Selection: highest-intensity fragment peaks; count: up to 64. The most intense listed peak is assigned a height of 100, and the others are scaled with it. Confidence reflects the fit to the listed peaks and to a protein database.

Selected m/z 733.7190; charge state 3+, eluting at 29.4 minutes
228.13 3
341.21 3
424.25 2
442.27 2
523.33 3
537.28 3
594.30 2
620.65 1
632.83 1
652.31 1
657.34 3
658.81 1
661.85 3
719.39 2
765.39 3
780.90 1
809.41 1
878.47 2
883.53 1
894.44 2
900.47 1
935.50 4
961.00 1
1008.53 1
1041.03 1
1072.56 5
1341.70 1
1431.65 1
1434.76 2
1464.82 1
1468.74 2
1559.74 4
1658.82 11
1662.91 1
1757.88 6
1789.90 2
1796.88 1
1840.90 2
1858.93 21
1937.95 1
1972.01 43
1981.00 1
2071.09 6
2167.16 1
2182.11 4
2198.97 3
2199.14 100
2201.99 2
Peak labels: y4 = 537.28, y5 +D = 652.31, y6 +L = 765.39, y7 +I = 878.47, y8 +G = 935.50, y9 +H = 1072.56, y10²⁺ +D = 594.30, y11²⁺ +E = 658.81, y12 +D = 1431.65, y13 +K = 1559.74, y14 +V = 1658.82, y15 +V = 1757.88, y16 +T = 1858.93, y17 +L = 1972.01, y18 +V = 2071.09, b2 +(cam)-AV = 228.13, b3 +L = 341.21, b4 +T = 442.27, b8 = 883.53, b11²⁺ +EDH = 632.83, b13 +GI = 1434.76, y16-H2O = 1840.90, b4-H2O = 424.25, b5-H2O = 523.33, b17-NH3²⁺ = 961.00, parent = 2199.14
Call: (cam)-AVLTVVKDEDHGILDQFSR
Certainty: strong, 85%
Modifications: carbamidomethylation on the N-terminus
Elemental formula: C96H155N27O32
Monoisotopic mass: 2198.1331 Da
Mass error: +0.9 ppm
Matched intensity: 86%
Source protein: PALM2-AKAP2 fusion protein (Pakap, O54931)
Protein positions: 659-677
Organism: Mus musculus
Measured neutral mass: 2198.135 Da
Residues the ladder does not order: Q16-R19

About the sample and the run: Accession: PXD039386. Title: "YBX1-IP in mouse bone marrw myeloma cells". Sampled organism(s): Mus musculus. The sample: material: bone marrow myeloma cells; treatment: immunoprecipitation with anti-YBX1 antibody; extract: YBX1 immunoprecipitate, in-gel trypsin digest. The protease here was trypsin. Recorded with CID fragmentation (instrument: Q Exactive HF).